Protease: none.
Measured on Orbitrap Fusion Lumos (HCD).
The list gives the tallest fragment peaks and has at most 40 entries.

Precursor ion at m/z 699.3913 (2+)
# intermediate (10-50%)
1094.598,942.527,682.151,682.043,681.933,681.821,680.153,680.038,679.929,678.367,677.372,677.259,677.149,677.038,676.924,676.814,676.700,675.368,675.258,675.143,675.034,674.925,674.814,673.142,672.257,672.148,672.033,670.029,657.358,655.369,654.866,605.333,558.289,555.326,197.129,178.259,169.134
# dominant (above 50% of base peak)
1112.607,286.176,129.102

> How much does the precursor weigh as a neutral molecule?
1396.768 Da, where the mass equals 2 times (m/z − 1.00728).

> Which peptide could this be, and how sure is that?
KNNVVSVNKEPVA - very strong

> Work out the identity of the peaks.
286.176 = y3, 1112.607 = b10, 1094.598 = b10-H2O, 657.358 = y6, 555.326 = b5, 605.333 = b11^2, 655.369 = b12^2 M+1, 654.866 = b12^2, 942.527 = y9

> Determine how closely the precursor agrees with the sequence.
Calculation gives m/z 699.3910, hence an error of +0.4 ppm.

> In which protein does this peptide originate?
Transforming growth factor-beta-induced protein ig-h3 (TGFBI, Q15582), residues 602 to 614.